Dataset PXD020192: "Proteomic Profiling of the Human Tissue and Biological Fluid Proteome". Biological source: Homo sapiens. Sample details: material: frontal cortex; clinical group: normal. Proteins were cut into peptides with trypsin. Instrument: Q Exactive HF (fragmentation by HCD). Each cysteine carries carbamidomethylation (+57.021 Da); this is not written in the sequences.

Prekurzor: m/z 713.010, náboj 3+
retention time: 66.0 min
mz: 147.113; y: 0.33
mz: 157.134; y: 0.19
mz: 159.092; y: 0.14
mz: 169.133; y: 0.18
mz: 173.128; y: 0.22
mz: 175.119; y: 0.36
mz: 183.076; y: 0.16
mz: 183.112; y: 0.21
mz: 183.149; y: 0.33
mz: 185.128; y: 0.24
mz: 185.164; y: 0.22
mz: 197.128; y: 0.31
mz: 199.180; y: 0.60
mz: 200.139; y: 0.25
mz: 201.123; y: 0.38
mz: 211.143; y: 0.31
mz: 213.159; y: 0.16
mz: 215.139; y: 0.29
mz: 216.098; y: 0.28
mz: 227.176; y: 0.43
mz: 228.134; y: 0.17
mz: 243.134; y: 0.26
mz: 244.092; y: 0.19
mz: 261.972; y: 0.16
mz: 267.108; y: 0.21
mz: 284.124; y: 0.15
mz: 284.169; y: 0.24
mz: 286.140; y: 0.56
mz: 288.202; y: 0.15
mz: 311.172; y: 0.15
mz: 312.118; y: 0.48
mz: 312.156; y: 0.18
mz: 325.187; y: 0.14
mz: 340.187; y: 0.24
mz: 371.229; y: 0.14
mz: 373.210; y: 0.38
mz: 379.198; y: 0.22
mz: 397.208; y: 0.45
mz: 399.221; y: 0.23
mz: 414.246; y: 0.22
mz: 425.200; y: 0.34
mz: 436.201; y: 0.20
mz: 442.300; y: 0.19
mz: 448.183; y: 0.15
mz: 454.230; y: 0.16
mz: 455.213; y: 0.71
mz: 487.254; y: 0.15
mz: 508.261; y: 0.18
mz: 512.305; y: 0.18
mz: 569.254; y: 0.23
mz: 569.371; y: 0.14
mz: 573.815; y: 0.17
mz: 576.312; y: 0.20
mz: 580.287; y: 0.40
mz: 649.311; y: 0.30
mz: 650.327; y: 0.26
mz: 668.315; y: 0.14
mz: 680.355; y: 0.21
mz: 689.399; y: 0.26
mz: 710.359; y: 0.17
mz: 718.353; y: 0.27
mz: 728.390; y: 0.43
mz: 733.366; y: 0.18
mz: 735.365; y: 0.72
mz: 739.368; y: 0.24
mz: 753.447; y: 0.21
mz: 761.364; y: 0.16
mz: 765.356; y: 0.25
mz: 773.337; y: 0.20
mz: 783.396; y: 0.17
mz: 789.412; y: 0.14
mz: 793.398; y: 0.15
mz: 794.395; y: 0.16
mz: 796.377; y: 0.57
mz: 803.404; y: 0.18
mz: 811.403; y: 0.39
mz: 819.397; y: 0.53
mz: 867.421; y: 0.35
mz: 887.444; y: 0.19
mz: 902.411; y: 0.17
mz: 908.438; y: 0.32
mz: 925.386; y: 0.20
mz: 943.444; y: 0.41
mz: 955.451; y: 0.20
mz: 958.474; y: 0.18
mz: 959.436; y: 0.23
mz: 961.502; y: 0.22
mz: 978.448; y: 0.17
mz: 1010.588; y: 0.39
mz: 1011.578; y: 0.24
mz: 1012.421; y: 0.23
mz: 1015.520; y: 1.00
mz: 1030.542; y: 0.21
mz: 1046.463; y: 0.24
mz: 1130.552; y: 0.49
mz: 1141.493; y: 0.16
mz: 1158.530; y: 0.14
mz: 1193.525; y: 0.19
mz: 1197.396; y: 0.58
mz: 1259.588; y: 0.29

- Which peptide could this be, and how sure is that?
  - (pyro)-QAEIENPLEDPVTGDYVHK - near certain

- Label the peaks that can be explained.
  147.113 (y1) | 183.076 (b2) | 284.124 (a3) | 284.169 (y2) | 312.118 (b3) | 312.156 (int. DPV) | 325.187 (int. NPL) | 340.187 (int. PLE) | 397.208 (a4) | 425.200 (b4) | 454.230 (int. IENP) | 455.213 (int. PLED) | 508.261 (y9++) | 718.353 (y6) | 735.365 (y13++) | 819.397 (y7) | 1015.520 (y9) | 1130.552 (y10) | 1259.588 (y11)

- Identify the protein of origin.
  V-type proton ATPase 116 kDa subunit a 1 (ATP6V0A1, Q93050), residues 199 to 217.

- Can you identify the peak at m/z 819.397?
  It is y7 at m/z 819.397: the last 7 residues (TGDYVHK), charge 1+.

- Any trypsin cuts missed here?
  No, none.

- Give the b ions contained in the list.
  b2, b3 and b4.